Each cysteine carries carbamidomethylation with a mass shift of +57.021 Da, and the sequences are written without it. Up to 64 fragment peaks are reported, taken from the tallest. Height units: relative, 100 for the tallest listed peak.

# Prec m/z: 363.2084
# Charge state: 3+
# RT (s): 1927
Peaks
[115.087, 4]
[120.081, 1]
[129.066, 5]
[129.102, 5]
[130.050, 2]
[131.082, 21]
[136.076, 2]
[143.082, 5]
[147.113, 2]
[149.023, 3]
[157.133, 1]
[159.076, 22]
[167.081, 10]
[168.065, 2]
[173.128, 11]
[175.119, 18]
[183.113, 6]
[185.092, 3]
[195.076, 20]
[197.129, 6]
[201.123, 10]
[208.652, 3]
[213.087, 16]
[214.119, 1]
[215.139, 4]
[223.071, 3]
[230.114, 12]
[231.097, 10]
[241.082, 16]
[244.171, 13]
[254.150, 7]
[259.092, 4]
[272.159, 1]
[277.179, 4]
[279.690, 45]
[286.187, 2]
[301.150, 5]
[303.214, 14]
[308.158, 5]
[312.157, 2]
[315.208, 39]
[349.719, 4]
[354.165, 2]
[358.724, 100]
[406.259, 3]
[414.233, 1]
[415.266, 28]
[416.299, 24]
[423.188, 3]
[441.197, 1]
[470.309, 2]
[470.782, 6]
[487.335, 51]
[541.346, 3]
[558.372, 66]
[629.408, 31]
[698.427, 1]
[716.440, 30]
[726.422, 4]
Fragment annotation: 358.724 [y7++]; 558.372 [y5]; 487.335 [y4]; 279.690 [y5++]; 315.208 [y6++]; 629.408 [y6]; 716.440 [y7]; 415.266 [y8++]; 416.299 [y3]; 159.076 [int SA]; 131.082 [int SA-CO]; 175.119 [y1]; 241.082 [b2-H2O]; 303.214 [y2]; 244.171 [y4++]; 230.114 [int SAA]; 173.128 [int LS-CO]; 201.123 [int LS]; 231.097 [a2]; 254.150 [int LSA-H2O]; 470.782 [y9-H2O++]; 183.113 [int LS-H2O]; 301.150 [int SAAA]; 143.082 [int AA]; 115.087 [int AA-CO]; 349.719 [y7-H2O++]; 259.092 [b2]; 277.179 [y8+++]; 406.259 [y8-H2O++]; 541.346 [y5-NH3]; 208.652 [y3++]; 354.165 [b3-H2O]; 286.187 [y2-NH3]; 470.309 [y4-NH3]; 214.119 [int AAA]; 272.159 [int LSA]; 698.427 [y7-H2O]; 441.197 [b4-H2O]
Top hit: EELSAAAIKR
How sure: 99%
Modifications: none
Molecular formula: C46H82N14O16
Bond coverage: 8 of 9

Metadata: The sample was obtained from Homo sapiens. The method of fragmentation was HCD.